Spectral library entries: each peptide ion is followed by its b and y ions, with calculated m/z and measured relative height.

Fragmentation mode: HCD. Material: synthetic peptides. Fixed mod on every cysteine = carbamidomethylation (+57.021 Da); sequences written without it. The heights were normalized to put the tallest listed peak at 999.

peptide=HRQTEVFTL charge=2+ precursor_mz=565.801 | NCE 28
132.102 115 y1
233.150 762 y2
262.140 10 b4 2+
294.167 47 b2
326.662 310 b5 2+
376.196 946 b6 2+
380.218 106 y3
422.226 19 b3
449.730 999 b7 2+
479.286 6 y4
500.254 964 b8 2+
523.274 41 b4
652.316 392 b5
751.385 906 b6
837.435 8 y7
898.453 798 b7
993.536 25 y8
999.501 84 b8

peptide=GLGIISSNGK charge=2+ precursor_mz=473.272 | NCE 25
147.113 9 y1
171.113 273 b2
204.134 16 y2
228.134 270 b3
303.166 40 y6 2+
318.177 25 y3
341.218 224 b4
359.708 17 y7 2+
388.219 15 y8 2+
405.209 76 y4
444.761 13 y9 2+
454.302 41 b5
492.241 416 y5
541.334 7 b6
605.325 999 y6
628.366 1 b7
718.409 70 y7
775.431 528 y8
799.431 1 b9

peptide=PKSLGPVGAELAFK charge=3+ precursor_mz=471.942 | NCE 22
147.113 73 y1
226.155 30 b2
290.676 263 b6 2+
294.181 73 y2
339.695 24 y6 2+
340.211 559 b7 2+
365.218 98 y3
368.205 108 y7 2+
368.721 43 b8 2+
404.240 34 b9 2+
466.266 190 y9 2+
468.761 58 b10 2+
478.302 120 y4
483.293 134 b5
494.777 58 y10 2+
560.822 72 b12 2+
607.345 189 y5
658.882 60 y13 2+
678.382 198 y6
679.414 93 b7
735.404 999 y7
834.472 129 y8

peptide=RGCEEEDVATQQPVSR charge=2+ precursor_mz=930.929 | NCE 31
175.119 190 y1
458.272 139 y4
503.203 132 b4
586.331 47 y5
632.246 140 b5
714.389 39 y6
761.288 147 b6
815.437 41 y7
876.315 969 b7
886.474 95 y8
975.384 117 b8
985.543 999 y9
1046.421 146 b9
1100.569 127 y10
1147.468 108 b10
1229.612 123 y11
1275.527 103 b11
1358.655 45 y12
1403.586 169 b12
1704.749 38 y15